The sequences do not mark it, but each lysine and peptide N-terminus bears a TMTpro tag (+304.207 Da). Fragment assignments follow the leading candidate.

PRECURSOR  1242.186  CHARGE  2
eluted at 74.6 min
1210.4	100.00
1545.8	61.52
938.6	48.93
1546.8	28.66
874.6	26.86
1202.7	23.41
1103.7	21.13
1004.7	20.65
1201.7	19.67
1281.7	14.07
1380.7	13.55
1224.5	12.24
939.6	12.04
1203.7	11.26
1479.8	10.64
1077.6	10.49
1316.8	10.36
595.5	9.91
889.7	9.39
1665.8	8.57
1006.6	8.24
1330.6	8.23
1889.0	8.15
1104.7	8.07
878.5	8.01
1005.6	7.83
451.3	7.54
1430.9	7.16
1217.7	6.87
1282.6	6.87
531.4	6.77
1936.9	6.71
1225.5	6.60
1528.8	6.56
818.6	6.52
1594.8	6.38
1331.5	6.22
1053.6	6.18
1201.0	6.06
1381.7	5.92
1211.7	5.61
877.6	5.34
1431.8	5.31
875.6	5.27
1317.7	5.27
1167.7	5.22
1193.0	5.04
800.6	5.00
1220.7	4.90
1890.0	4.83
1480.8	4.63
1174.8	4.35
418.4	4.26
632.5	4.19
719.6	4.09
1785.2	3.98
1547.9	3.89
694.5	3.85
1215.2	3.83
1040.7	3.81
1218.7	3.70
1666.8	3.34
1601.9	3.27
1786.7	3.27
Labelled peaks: 451.3 is y1 +K, 595.5 is y3 +GS, 694.5 is y4 +V, 938.6 is y6 +PM[Oxidation], 1053.6 is y7 +D, 1167.7 is y8 +N, 1281.7 is y9 +N, 1380.7 is y10 +V, 1479.8 is y11 +V, 1594.8 is y12 +D, 1665.8 is y13 +A, 418.4 is b1 +L, 531.4 is b2 +I, 632.5 is b3 +T, 719.6 is b4 +S, 818.6 is b5 +V, 889.7 is b6 +A, 1004.7 is b7 +D, 1103.7 is b8 +V, 1202.7 is b9 +V, 1316.8 is b10 +N, 1430.9 is b11 +N, 1545.8 is b12 +D, 1889.0 is b15 +PM[Oxidation]V, 800.6 is b5-H2O, 1528.8 is b12-NH3, 1174.8 is a9, 939.6 is y6+i, 1005.6 is b7+i, 1104.7 is b8+i, 1203.7 is b9+i, 1282.6 is y9+i, 1317.7 is b10+i, 1381.7 is y10+i, 1431.8 is b11+i, 1480.8 is y11+i, 1546.8 is b12+i, 1666.8 is y13+i, 1890.0 is b15+i
Candidates:
1. LITSVADVVNNDPM[Oxidation]VGSK (confidence 99%)
Mods: oxidation on M14; Formula: C95[13C]14H185N23[15N]4O35S; Calculated mass: 2482.3598 Da; Bonds covered: 15 of 17; Protein: Glycogen phosphorylase, liver form (PYGL, P06737); Protein positions: 623-640; Neutral mass: 2482.357 Da

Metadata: The sample analysed here came from Homo sapiens. Recorded for this sample: strain: HEK293T; material: cultured cells; extract: AHA-labelled newly synthesized proteins, streptavidin enrichment. The peptides come from proteins digested with trypsin. Instrument: Orbitrap Fusion Lumos (fragmentation by CID). Fragment m/z values are accurate only to about 0.5.